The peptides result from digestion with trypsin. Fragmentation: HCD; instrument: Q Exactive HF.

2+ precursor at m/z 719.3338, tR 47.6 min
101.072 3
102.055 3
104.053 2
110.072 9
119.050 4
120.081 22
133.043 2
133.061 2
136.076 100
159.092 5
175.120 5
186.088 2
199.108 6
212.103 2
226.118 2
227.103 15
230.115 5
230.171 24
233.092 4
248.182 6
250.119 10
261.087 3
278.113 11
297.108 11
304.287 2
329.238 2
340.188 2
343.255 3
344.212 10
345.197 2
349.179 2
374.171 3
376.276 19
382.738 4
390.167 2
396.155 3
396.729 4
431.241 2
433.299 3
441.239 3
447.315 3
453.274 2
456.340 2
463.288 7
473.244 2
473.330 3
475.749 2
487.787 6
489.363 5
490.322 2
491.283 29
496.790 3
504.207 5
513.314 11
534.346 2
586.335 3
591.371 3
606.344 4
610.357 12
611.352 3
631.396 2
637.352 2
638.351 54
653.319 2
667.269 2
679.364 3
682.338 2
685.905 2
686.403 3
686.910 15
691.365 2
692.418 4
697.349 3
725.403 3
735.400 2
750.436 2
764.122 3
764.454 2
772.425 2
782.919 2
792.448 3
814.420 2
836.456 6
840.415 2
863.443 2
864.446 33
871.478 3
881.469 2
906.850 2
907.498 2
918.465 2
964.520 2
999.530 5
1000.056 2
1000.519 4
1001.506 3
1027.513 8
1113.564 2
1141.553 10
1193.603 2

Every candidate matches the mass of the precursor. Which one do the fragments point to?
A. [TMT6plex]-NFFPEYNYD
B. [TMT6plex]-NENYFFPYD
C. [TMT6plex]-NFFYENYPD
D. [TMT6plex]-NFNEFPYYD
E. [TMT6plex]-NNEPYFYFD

Option A: [TMT6plex]-NFFPEYNYD.

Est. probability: 98%
Matched peaks: 102.06: E immonium | 120.08: F immonium | 136.08: Y immonium | 199.11: internal-PE-CO | 227.10: internal-PE | 230.17: tag ion | 250.12: internal-YN-CO | 278.11: internal-YN | 297.11: y2 | 344.21: b1 | 374.17: internal-FPE | 390.17: internal-PEY | 463.29: a2 | 491.28: b2 | 504.21: internal-PEYN | 610.36: a3 | 638.35: b3 | 667.27: internal-PEYNY | 735.40: b4 | 836.46: a5 | 864.45: b5 | 1027.51: b6 | 1113.56: a7 | 1141.55: b7